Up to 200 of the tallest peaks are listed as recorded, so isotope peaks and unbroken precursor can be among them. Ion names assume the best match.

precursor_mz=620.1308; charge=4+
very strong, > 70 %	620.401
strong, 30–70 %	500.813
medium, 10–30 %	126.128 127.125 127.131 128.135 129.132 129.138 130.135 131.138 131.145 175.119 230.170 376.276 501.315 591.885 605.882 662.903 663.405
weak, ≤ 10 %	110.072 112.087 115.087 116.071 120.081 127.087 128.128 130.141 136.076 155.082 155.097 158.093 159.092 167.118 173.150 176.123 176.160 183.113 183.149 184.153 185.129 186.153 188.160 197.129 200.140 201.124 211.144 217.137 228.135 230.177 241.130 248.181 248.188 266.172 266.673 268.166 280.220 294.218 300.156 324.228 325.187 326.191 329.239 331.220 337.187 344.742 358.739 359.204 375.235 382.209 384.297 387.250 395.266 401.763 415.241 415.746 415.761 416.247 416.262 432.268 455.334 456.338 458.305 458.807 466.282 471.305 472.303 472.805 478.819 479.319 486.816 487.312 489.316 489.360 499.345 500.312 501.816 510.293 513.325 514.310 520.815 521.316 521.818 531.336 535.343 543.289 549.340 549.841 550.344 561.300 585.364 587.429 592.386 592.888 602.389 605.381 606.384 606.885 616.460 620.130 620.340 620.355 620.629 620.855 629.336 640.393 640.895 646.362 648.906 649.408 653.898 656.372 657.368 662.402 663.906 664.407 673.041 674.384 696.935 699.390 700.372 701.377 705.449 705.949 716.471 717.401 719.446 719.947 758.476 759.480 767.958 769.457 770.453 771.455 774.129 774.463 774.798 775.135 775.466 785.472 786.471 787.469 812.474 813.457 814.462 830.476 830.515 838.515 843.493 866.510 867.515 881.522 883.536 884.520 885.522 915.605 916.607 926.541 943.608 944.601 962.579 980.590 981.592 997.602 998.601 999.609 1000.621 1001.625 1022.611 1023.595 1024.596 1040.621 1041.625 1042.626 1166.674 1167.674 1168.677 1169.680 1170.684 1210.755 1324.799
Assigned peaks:
112.087 → Imm-R-NH3
126.128 → reporter
127.087 → internal GP-CO
127.125 → reporter
127.131 → reporter
128.128 → reporter
128.135 → reporter
129.132 → reporter
129.138 → reporter
130.135 → reporter
130.141 → reporter
131.138 → reporter
131.145 → reporter
155.082 → internal GP
158.093 → y1-NH3
175.119 → y1
176.123 → y1 iso1
183.113 → internal VT-H2O
183.149 → internal PL-CO
184.153 → internal PL-CO iso1
185.129 → internal LA
200.140 → internal LN-CO
201.124 → internal VT
211.144 → internal PL
228.135 → internal LN
230.170 → cleaved tag
266.172 → y4^2
266.673 → y4^2 iso1
268.166 → internal LGP
294.218 → b1^2
300.156 → internal LAD
324.228 → internal IPL
325.187 → internal PLN
326.191 → internal PLN iso1
331.220 → y2
358.739 → b2^2
359.204 → y6^2
382.209 → internal GPLN
387.250 → b3^2
395.266 → internal PLLA
415.241 → y3-NH3
415.761 → b4^2
416.247 → y3-NH3 iso1
416.262 → b4^2 iso1
432.268 → y3
472.303 → b5^2
472.805 → b5^2 iso1
500.813 → b6^2
501.315 → b6^2 iso1
501.816 → b6^2 iso2
510.293 → internal PLLAD
513.325 → y4-H2O
514.310 → y4-NH3
520.815 → y9^2
521.316 → y9^2 iso1
521.818 → y9^2 iso2
531.336 → y4
549.340 → b7^2
549.841 → b7^2 iso1
550.344 → b7^2 iso2
587.429 → b1
605.882 → b8^2
606.384 → b8^2 iso1
606.885 → b8^2 iso2
620.130 → parent^4
629.336 → y5-NH3
646.362 → y5
653.898 → b9-H2O^2
662.903 → b9^2
663.405 → b9^2 iso1
663.906 → b9^2 iso2
664.407 → b9^2 iso3
699.390 → y6-H2O
700.372 → y6-NH3
701.377 → y6-NH3 iso1
716.471 → b2
717.401 → y6
719.446 → b10^2
719.947 → b10^2 iso1
812.474 → y7-H2O
813.457 → y7-NH3
814.462 → y7-NH3 iso1
830.515 → b4
881.522 → y17^2
926.541 → y8-NH3
1000.621 → b6
1001.625 → b6 iso1
1022.611 → y9-H2O
1023.595 → y9-NH3
1024.596 → y9-NH3 iso1
1040.621 → y9
1041.625 → y9 iso1
1042.626 → y9 iso2
1210.755 → b8
1324.799 → b9
Call: [+229.1629]-K[+229.1629]EGGLGPLNIPLLADVTRR - confident, 99%
Modifications: a TMT 6/10/11-plex tag on the N-terminus and a TMT 6/10/11-plex tag on K1
Elemental formula: C105[13C]8H195N29[15N]2O30
Theoretical neutral mass: 2476.4895 Da
Precursor mass error: +1.8 ppm
Matched intensity: 60%
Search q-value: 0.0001
Source protein: Peroxiredoxin-2 (PRDX2, P32119)
Residues: 92-110
Protein's organism: Homo sapiens
Observed mass: 2476.494 Da
Stretches of unproven order: P11-L13

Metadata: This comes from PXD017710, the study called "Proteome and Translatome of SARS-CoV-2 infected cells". The specimen is from Homo sapiens. Recorded for this sample: run type: fraction series; material: cells; fraction: 8. Proteins were subjected to digestion with trypsin. Peptides were fragmented with HCD and the spectra were recorded on Q Exactive HF.